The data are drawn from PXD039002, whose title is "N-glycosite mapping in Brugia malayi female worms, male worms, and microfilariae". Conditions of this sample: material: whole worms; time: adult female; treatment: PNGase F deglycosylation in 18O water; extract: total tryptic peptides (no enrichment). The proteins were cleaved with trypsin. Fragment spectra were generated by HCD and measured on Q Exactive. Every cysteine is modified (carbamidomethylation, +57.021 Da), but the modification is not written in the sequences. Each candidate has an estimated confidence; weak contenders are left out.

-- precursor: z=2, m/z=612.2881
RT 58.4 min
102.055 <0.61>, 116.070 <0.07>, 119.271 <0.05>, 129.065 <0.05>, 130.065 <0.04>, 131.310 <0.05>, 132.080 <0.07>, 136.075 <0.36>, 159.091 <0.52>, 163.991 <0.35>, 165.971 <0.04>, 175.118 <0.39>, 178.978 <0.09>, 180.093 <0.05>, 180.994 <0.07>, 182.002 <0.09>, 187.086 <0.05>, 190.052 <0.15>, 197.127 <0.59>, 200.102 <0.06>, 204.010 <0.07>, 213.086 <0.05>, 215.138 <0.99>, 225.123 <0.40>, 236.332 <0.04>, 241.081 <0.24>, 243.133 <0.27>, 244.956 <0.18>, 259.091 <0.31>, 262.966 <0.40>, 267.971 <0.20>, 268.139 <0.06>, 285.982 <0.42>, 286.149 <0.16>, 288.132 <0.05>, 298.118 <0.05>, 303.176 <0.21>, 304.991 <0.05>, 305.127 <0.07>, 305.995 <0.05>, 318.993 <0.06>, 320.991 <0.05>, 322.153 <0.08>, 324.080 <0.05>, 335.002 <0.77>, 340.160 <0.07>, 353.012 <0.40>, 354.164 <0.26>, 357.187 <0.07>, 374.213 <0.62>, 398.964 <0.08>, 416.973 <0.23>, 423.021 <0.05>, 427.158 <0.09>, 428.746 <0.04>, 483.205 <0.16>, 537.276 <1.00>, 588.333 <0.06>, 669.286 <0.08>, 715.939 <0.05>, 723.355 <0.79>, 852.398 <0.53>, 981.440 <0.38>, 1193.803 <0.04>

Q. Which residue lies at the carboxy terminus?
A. Arginine, written R.

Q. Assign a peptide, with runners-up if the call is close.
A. ELEEWYAQR
Assignment confidence: 99%
Other contenders: nothing close

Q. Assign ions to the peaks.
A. 537.276 -> y4, 215.138 -> a2, 723.355 -> y5, 374.213 -> y3, 102.055 -> a1, 852.398 -> y6, 159.091 -> imm. W, 225.123 -> b2-18, 175.118 -> y1, 981.440 -> y7, 136.075 -> imm. Y, 259.091 -> int. EE, 243.133 -> b2, 354.164 -> b3-18, 241.081 -> int. EE-18, 303.176 -> y2, 483.205 -> b4-18, 286.149 -> y2-17, 669.286 -> b5-18, 357.187 -> y3-17, 200.102 -> int. AQ

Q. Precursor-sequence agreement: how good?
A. Theoretical m/z 612.2882; mass error -0.2 ppm.

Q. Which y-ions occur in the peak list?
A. y1, y2, y3, y4, y5, y6 and y7.

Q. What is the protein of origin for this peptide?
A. Clathrin light chain (Bma-clic-1, A0A1P6BIC6), residues 330 to 338.